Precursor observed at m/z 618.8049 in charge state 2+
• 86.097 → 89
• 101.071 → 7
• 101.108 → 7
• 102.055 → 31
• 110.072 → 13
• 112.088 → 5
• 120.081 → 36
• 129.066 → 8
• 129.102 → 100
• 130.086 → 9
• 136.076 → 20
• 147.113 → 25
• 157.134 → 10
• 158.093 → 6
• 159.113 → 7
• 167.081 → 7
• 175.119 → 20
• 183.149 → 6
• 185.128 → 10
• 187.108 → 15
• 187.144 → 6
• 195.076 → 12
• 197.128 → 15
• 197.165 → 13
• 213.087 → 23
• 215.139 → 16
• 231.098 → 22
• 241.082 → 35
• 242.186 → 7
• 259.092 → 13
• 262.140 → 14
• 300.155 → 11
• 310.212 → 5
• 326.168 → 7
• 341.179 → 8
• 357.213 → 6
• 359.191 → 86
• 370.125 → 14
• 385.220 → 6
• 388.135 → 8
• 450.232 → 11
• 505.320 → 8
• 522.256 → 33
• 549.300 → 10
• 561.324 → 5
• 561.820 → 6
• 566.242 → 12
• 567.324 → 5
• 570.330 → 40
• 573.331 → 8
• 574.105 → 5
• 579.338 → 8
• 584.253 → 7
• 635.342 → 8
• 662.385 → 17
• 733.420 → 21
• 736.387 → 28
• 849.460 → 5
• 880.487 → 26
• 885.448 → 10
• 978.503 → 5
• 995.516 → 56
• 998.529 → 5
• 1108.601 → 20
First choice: EEEITLYPDK (99%)
Elemental formula: C55H85N11O21
Theoretical neutral mass: 1235.5921 Da
Share of listed intensity explained: 55%
What each peak is: y1 147.113 | y2 262.140 | y3 359.191 | y4 522.256 | y5 635.342 | y6 736.387 | b2 259.092 | b3 388.135 | y1-18 129.102 | y1-17 130.086 | y3-18 341.179 | b2-18 241.082 | b3-18 370.125 | b5-18 584.253 | a1 102.055 | a2 231.098 | internal IT-28 187.144 | internal IT-18 197.128 | internal PD 213.087 | internal IT 215.139 | immonium L/I 86.097 | immonium K 101.108 | immonium Y 136.076

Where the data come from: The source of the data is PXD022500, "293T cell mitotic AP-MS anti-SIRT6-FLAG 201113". organism=Homo sapiens. Experimental condition: strain: HEK293T; material: cells; treatment: paclitaxel (mitotic arrest); time: mitosis; medium: DMEM with 10% fetal bovine serum; extract: anti-FLAG immunoprecipitation, in-gel digest. The proteins had been digested by trypsin. Instrument = Q Exactive HF; fragmentation = HCD.